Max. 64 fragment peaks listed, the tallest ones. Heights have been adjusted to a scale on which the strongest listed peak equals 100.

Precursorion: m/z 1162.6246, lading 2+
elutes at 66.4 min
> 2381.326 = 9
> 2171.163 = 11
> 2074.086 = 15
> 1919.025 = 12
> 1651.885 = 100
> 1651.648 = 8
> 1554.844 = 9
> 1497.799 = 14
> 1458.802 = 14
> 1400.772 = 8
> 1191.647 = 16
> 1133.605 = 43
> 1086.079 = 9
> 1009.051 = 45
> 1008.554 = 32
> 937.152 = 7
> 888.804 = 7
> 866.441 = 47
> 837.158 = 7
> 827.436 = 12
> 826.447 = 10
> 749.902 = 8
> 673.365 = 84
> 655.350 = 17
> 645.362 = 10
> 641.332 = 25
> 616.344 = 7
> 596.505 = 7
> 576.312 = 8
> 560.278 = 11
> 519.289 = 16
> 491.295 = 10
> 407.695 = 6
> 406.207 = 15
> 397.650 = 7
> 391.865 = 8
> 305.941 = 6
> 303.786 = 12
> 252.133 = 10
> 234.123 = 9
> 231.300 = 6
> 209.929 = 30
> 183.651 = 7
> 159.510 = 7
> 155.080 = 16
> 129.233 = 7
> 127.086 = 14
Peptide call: GPPGPPGLPGPPGLPGLPGAPAGPSGR (confidence 0.90)
Modified residues: none
Molecular formula: C106H166N30O29
Precursor mass error: -3.9 ppm
Cleavages seen: 12 of 26
Precursor neutral mass: 2323.235 Da
What each peak is: 1651.885 (y19); 673.365 (b8); 866.441 (y10); 1009.051 (y23²⁺ isotope); 1133.605 (y13); 1008.554 (y23²⁺); 641.332 (y7); 655.350 (b8-H2O); 519.289 (int(PGPPGL)); 1191.647 (b14); 155.080 (b2); 406.207 (b5); 1497.799 (y17); 127.086 (a2); 1458.802 (b17); 1919.025 (y22); 827.436 (b10); 560.278 (b7); 252.133 (b3); 826.447 (y19²⁺); 1554.844 (y18); 234.123 (b3-H2O); 1400.772 (y16)

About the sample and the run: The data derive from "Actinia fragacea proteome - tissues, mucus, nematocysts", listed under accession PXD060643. Organism of origin: Actinia fragacea. Sample conditions: extract: SDT buffer protein extract, trypsin digest. The protease used was trypsin. Peptides were fragmented with HCD and the spectra were recorded on Q Exactive HF.